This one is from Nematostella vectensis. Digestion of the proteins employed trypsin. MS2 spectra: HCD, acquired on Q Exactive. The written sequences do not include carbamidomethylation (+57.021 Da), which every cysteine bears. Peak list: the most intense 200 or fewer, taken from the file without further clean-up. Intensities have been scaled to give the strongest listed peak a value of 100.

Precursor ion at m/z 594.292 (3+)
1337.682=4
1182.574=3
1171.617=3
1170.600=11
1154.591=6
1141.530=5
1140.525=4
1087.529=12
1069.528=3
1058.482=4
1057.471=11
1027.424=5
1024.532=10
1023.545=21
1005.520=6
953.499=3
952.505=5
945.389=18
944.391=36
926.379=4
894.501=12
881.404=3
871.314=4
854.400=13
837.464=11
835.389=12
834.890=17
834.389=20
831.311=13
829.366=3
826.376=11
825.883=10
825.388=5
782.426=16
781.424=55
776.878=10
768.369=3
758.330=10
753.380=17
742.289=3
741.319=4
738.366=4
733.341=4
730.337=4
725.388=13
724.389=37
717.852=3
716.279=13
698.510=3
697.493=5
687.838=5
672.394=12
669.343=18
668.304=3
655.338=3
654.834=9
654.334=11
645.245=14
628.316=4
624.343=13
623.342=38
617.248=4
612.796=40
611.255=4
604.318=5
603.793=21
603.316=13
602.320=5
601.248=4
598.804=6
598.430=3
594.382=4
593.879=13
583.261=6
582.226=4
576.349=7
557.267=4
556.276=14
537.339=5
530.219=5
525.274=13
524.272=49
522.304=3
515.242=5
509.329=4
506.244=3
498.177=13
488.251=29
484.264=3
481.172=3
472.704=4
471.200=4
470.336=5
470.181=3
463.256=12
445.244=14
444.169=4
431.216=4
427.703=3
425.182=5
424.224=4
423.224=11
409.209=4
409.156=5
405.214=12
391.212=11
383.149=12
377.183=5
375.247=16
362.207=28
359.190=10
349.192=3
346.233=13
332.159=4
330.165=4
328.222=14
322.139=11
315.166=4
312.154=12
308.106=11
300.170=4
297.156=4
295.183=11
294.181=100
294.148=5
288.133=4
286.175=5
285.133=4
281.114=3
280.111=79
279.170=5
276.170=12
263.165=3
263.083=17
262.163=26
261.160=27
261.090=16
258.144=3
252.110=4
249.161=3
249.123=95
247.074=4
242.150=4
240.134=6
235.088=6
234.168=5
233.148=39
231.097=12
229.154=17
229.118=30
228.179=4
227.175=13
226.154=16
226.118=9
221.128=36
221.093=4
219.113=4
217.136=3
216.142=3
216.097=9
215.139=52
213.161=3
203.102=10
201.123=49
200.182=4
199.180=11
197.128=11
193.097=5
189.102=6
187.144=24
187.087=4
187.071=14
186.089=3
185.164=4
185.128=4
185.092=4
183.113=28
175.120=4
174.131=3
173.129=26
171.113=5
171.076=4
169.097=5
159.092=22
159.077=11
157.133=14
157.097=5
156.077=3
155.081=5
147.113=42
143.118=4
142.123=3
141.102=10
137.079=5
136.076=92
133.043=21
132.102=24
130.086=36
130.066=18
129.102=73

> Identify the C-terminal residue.
Lysine [K].

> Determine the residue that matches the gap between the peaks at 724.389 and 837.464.
Spacing 113.075 -> leucine or isoleucine (L/I), residue mass 113.084.

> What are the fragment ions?
ion	m/z
y1 +K	147.11
y2 +F	294.18
y3 +E	423.22
y4 +T	524.27
y5 +V	623.34
y6 +T	724.39
y7 +L	837.46
y8 +D	952.51
y9 +A	1023.55
y10 +F	1170.60
y11^2 +H	654.33
y13^2 +MN	776.88
y14^2 +D	834.39
b2 +LD	229.12
b5 +MNH	611.26
b6 +F	758.33
b7 +A	829.37
b8 +D	944.39
b8^2	472.70
b9 +L	1057.47
y1-18	129.10
y1-17	130.09
y2-18	276.17
y3-18	405.21
y9-18	1005.52
y13-17^2	768.37
y14-18^2	825.39
y14-17^2	825.88
b8-18	926.38
b10-18	1140.53
a2	201.12
a3	332.16
a6	730.34
int(DLT-18)	312.15
int(DLT)	330.17
int(MNH)	383.15
int(TVTE)	431.22
int(HFAD)	471.20
int(DMNH)	498.18
int(MNHF)	530.22
y2 M+1	295.18
y3 M+1	424.22
y4 M+1	525.27
y5 M+1	624.34
y11^2 M+1	654.83
y11^2 M+2	655.34
y6 M+1	725.39
y14^2 M+1	834.89
y14^2 M+2	835.39
b8 M+1	945.39
b9 M+1	1058.48
b10-18 M+1	1141.53

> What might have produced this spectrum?
LDMNHFADLTVTEFK
Estimated probability: 0.99
Not ruled out: none

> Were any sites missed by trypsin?
No, none.

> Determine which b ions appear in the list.
b2, b5, b6, b7, b8 and b9.

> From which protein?
Cathepsin L (NEMVEDRAFT_v1g180651, A7RPY5), residues 69 to 83.